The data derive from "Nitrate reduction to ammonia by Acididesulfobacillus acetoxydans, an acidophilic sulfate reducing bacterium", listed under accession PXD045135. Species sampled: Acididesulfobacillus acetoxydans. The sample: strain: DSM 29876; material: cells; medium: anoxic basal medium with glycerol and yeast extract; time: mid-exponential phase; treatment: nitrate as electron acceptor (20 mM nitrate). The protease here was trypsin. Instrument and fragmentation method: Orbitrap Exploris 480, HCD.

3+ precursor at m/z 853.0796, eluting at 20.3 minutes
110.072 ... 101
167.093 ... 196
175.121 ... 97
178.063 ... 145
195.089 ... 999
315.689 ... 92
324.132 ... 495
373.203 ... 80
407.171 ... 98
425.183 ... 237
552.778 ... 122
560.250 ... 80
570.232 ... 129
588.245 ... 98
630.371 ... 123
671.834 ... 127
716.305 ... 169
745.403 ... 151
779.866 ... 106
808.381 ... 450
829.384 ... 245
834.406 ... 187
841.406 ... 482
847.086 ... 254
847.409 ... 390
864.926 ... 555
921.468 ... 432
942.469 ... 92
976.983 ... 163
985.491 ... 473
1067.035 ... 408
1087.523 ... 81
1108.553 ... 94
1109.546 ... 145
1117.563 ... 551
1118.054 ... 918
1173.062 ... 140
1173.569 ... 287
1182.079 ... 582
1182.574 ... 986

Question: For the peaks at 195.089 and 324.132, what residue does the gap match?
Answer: The difference is 129.043, which corresponds to glutamate (E), residue mass 129.043.

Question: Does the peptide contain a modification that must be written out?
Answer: Modifications to report: none.

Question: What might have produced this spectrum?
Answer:
  GHETYQIIGSETHPFDDREVAR	99%

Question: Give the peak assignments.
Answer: 195.089 is b2; 1182.574 is y20 2+ M+1; 1182.079 is y20 2+; 864.926 is y15 2+; 1117.563 is y19 2+; 324.132 is b3; 985.491 is y17 2+; 808.381 is y14 2+; 921.468 is y16 2+; 1067.035 is y18 2+; 847.409 is p-NH3 3+; 1173.569 is y20-NH3 2+; 847.086 is p-H2O 3+; 829.384 is b7; 425.183 is b4; 167.093 is a2; 716.305 is b6; 976.983 is y17-NH3 2+; 745.403 is y6; 1173.062 is y20-H2O 2+; 570.232 is b5-H2O; 671.834 is y11 2+; 630.371 is y5; 552.778 is y9 2+; 779.866 is y13 2+; 110.072 is H immonium; 407.171 is b4-H2O; 588.245 is b5; 175.121 is y1; 1108.553 is y19-H2O 2+; 942.469 is b8; 315.689 is y5 2+; 1087.523 is y9-NH3; 373.203 is y6 2+; 560.250 is a5

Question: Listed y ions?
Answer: y1, y5, y6, y9, y11, y13, y14, y15, y16, y17, y18, y19 and y20.

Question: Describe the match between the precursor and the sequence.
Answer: We calculate m/z 853.0737, so the error is +6.9 ppm.

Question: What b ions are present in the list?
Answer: b2, b3, b4, b5, b6, b7 and b8.